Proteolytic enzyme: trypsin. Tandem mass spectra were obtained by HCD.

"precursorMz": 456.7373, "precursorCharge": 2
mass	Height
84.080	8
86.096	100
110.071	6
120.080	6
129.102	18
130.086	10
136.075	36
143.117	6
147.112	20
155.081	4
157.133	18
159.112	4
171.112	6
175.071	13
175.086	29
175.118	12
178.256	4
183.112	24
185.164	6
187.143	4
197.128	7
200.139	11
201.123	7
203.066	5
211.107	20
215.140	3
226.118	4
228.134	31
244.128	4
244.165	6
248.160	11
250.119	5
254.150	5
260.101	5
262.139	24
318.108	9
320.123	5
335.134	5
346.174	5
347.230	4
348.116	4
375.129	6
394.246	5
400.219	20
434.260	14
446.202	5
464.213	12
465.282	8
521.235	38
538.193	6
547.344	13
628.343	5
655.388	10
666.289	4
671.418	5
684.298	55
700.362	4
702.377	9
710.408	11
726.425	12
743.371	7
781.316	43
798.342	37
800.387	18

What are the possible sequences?
1. DSYLSVTK (99%)

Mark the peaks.
84.080	imm. K-NH3
86.096	imm. L/I
129.102	y(1)-H2O
130.086	y(1)-NH3
136.075	imm. Y
147.112	y(1)
175.071	a(2)
203.066	b(2)
248.160	y(2)
347.230	y(3)
348.116	b(3)-H2O
434.260	y(4)
547.344	y(5)
710.408	y(6)

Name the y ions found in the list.
y1, y2, y3, y4, y5 and y6.

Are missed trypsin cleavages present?
It has none.

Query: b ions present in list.
b2.